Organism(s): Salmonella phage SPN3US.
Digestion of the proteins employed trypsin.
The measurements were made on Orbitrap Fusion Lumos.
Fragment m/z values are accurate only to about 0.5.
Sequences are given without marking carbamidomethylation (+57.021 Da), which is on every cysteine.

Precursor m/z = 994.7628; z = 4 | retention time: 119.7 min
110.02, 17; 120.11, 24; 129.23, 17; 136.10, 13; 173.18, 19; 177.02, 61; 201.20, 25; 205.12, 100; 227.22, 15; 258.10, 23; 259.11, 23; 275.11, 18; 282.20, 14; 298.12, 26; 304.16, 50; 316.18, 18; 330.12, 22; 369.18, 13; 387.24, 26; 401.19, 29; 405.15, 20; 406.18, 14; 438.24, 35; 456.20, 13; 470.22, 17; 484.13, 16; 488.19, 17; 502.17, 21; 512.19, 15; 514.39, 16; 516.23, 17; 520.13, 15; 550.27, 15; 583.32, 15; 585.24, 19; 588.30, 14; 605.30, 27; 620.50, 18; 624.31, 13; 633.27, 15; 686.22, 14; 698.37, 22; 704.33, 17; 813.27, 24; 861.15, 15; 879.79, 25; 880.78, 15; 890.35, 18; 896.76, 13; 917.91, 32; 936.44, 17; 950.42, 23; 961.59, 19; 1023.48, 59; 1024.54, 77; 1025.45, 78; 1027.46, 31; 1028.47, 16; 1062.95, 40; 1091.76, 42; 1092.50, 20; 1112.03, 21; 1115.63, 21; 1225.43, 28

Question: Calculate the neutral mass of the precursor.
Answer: 3975.022 Da, the result of (m/z minus 1.00728) times 4.

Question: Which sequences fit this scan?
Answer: GFVTDLASIPEALRPILHPDGPWAAAACVHDLFYQK - near certain

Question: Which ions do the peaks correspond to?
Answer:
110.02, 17 [imm(H)]; 120.11, 24 [imm(F)]; 129.23, 17 [?]; 136.10, 13 [imm(Y)]; 173.18, 19 [?]; 177.02, 61 [a(2)]; 201.20, 25 [?]; 205.12, 100 [b(2)]; 227.22, 15 [?]; 258.10, 23 [y(2)-17]; 259.11, 23 [?]; 275.11, 18 [y(2)]; 282.20, 14 [?]; 298.12, 26 [?]; 304.16, 50 [b(3)]; 316.18, 18 [?]; 330.12, 22 [?]; 369.18, 13 [?]; 387.24, 26 [b(4)-18]; 401.19, 29 [?]; 405.15, 20 [b(4)]; 406.18, 14 [?]; 438.24, 35 [y(3)]; 456.20, 13 [?]; 470.22, 17 [?]; 484.13, 16 [?]; 488.19, 17 [?]; 502.17, 21 [b(5)-18]; 512.19, 15 [?]; 514.39, 16 [?]; 516.23, 17 [?]; 520.13, 15 [b(5)]; 550.27, 15 [?]; 583.32, 15 [?]; 585.24, 19 [y(4)]; 588.30, 14 [?]; 605.30, 27 [a(6) or y(9)^2]; 620.50, 18 [?]; 624.31, 13 [?]; 633.27, 15 [b(6)]; 686.22, 14 [?]; 698.37, 22 [y(5)]; 704.33, 17 [b(7)]; 813.27, 24 [y(6)]; 861.15, 15 [?]; 879.79, 25 [?]; 880.78, 15 [?]; 890.35, 18 [?]; 896.76, 13 [?]; 917.91, 32 [y(16)^2]; 936.44, 17 [?]; 950.42, 23 [y(7)]; 961.59, 19 [?]; 1023.48, 59 [y(18)^2]; 1024.54, 77 [?]; 1025.45, 78 [?]; 1027.46, 31 [?]; 1028.47, 16 [?]; 1062.95, 40 [y(28)^3 or b(20)-18^2]; 1091.76, 42 [?]; 1092.50, 20 [y(19)^2]; 1112.03, 21 [?]; 1115.63, 21 [?]; 1225.43, 28 [?]

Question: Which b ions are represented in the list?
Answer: b2, b3, b4, b5, b6 and b7.

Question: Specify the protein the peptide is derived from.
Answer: Tail assembly-like protein (SPN3US_0157, G5DEQ0), residues 58 to 93.

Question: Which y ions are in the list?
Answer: y2, y3, y4, y5, y6, y7, y16, y18 and y19.

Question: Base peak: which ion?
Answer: The peak at m/z 205.12 is assigned to b(2), which represents the first 2 residues (GF), charge 1+.